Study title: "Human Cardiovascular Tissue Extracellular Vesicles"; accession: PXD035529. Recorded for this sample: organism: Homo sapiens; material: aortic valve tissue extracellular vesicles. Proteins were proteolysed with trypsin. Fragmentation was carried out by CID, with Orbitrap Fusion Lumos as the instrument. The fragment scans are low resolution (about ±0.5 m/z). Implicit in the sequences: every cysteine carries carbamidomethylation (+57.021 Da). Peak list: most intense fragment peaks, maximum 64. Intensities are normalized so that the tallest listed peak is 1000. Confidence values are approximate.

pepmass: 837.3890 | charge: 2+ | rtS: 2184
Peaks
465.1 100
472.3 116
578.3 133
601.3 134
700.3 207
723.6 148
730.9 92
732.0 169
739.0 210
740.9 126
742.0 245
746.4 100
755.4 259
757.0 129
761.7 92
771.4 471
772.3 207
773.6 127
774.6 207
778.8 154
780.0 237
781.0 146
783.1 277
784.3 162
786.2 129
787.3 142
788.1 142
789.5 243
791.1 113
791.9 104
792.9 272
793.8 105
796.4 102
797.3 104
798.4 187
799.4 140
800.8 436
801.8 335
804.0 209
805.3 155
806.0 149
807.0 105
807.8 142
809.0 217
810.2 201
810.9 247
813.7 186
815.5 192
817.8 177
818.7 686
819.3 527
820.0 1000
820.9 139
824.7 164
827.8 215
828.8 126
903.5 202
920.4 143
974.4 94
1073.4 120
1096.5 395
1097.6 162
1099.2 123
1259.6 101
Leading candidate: LDADM[Dioxidation]PEVAVEGPNGK (confidence 0.85)
Formula: C69H112N18O28S
Precursor error: +1.2 ppm
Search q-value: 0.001
Source protein: Neuroblast differentiation-associated protein AHNAK (AHNAK, Q09666)
Location: 2353-2368
Organism: Homo sapiens
Neutral mass: 1672.763 Da
Stretches of unproven order: L1-D4, P6-V8, G12-K16
Labelled peaks: 472.3 = y5, 578.3 = b5, 601.3 = y6, 700.3 = y7, 771.4 = y8, 772.3 = y8 isotope, 786.2 = b7-H2O, 974.4 = b9, 1073.4 = b10, 1096.5 = y11, 1097.6 = y11 isotope, 1259.6 = y12